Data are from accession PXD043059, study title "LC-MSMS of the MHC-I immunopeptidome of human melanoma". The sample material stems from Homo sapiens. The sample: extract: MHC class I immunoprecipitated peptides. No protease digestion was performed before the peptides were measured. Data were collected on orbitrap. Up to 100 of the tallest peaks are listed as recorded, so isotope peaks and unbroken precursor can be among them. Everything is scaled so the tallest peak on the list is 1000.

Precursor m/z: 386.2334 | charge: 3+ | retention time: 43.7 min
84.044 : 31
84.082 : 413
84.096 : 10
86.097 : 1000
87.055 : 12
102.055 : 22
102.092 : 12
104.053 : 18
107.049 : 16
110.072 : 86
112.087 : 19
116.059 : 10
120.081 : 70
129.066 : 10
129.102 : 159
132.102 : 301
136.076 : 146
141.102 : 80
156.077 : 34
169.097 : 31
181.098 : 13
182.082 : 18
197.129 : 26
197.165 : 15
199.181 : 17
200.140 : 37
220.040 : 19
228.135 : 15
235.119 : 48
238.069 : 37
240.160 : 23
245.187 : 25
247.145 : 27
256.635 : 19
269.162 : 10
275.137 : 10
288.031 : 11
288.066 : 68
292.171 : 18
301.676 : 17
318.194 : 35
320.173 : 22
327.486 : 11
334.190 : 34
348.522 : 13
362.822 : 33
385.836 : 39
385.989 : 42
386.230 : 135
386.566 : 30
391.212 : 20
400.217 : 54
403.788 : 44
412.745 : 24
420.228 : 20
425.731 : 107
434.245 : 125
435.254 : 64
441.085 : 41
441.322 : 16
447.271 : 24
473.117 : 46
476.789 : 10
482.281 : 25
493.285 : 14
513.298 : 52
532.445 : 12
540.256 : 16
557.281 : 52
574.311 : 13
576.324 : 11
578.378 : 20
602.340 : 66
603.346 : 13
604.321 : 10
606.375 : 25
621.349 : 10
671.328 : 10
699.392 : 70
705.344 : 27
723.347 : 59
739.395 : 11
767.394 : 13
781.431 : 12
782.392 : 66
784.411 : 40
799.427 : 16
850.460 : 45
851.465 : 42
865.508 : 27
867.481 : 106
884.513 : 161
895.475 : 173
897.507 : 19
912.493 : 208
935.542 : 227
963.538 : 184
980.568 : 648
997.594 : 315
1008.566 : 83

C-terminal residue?
Leucine or isoleucine, i.e. L/I.

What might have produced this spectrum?
KYQHKNLLI
Assignment confidence: 0.99

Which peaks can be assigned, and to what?
imm Q-NH3	84.044
imm K-NH3	84.082
imm L/I	86.097
imm N	87.055
imm H	110.072
y1	132.102
imm Y	136.076
y2	245.187
b2-NH3	275.137
b2	292.171
b5-H2O^2	334.190
b6-H2O^2	391.212
b6^2	400.217
b3	420.228
b8^2	513.298
b4-NH3	540.256
b4	557.281
b6-NH3	782.392
b6	799.427
a7	884.513
b7-NH3	895.475
b7	912.493
b8-NH3	1008.566

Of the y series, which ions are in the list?
y1 and y2.